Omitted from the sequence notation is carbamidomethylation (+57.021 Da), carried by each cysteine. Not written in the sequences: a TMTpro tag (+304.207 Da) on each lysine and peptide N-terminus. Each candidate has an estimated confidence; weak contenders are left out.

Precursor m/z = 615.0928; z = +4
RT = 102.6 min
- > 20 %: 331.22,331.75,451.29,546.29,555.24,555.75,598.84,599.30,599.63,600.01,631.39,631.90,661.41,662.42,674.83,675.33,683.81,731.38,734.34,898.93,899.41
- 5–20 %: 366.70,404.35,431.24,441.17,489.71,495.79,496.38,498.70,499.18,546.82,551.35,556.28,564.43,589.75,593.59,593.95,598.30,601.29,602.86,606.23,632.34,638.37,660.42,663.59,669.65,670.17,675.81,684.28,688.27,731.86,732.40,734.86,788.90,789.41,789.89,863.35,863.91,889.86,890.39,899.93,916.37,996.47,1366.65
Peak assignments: 331.22 (y3++); 366.70 (y4++); 404.35 (b1+); 431.24 (y5++); 451.29 (y1+); 495.79 (y6++); 546.29 (y2-H2O+ or y7++); 551.35 (b2+); 564.43 (y2+); 589.75 (b9-H2O++); 598.84 (b9++); 602.86 (y8++); 631.39 (y9++); 638.37 (b3+); 661.41 (y3+); 662.42 (y3+ isotope); 674.83 (y10++); 683.81 (b11++); 731.38 (y11++); 734.34 (b12++); 788.90 (y12++); 863.91 (b14++); 898.93 (b15++); 996.47 (b7+); 1366.65 (b11+)
Hits:
1. VFSN[Deamidated]GADLSGITEEAPLK, probability 0.95
Formula: C97[13C]14H179N21[15N]4O36
Precursor mass error: +5.1 ppm
Matched intensity: 54%
Backbone bonds with an ion: 15 of 17
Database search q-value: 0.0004
Residues whose order the peaks leave open: N4-A6

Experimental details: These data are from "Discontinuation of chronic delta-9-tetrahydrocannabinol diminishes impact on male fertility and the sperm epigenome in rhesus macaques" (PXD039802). The biological material was derived from Macaca mulatta. enzyme=trypsin. The instrument in this experiment was Orbitrap Fusion. Fragments were measured at unit resolution, so match them within 0.5 m/z.